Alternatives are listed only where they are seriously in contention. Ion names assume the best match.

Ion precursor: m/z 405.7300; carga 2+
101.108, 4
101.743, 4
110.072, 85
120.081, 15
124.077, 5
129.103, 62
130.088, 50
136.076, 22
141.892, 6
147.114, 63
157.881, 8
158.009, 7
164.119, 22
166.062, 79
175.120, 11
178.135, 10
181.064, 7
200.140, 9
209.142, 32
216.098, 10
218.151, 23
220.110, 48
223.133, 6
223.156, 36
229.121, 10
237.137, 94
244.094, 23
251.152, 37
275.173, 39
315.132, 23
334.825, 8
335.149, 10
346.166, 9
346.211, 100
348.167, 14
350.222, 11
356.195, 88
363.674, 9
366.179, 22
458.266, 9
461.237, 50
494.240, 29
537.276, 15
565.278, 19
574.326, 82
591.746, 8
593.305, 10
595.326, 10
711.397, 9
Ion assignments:
y4	346.211
b2	237.137
y7²⁺	356.195
imm H	110.072
y6	574.326
y1	147.114
y1-H2O	129.103
y1-NH3	130.088
y5	461.237
y3	275.173
internal HL	251.152
internal HL-CO	223.156
a2	209.142
internal DAG	244.094
internal DAGA	315.132
y2	218.151
internal HLD	366.179
b3	350.222
internal LD	229.121
b6	593.305
y2-H2O	200.140
imm K	101.108
Leading candidate: VHLDAGAK 99%
PTMs: none | Chemical formula: C35H59N11O11 | Matched intensity: 70% | Bonds covered: 7 of 7 | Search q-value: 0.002 | Neutral mass: 809.445 Da

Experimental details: Protease for the digest: trypsin. MS instrument: Orbitrap Fusion Lumos | fragmentation: HCD.